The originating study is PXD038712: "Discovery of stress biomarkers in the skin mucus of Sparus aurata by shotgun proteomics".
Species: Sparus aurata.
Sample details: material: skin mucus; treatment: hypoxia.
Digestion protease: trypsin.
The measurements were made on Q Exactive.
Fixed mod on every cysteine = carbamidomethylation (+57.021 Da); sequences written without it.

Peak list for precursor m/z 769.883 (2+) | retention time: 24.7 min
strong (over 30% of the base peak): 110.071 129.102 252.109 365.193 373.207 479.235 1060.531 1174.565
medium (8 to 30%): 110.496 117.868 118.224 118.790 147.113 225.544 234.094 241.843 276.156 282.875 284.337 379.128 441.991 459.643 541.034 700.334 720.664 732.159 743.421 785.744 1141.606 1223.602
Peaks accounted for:
* 147.113 = y1 +K
* 276.156 = y2 +E
* 373.207 = y3 +P
* 1060.531 = y10
* 1174.565 = y11 +N
* 365.193 = b3 +NLH
* 479.235 = b4 +N
* 129.102 = y1-18
* 252.109 = HN internal
* 110.071 = imm. H
ID: NLHNPPTASYAPEK
Probability: 90%
Cleavages seen: 5 of 13
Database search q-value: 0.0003
Protein: Kynurenine/alpha-aminoadipate aminotransferase, mitochondrial (AADAT, A0A671W152)
Organism: Sparus aurata
Neutral mass: 1537.751 Da
Residues the ladder does not order: N1-H3, P5-A11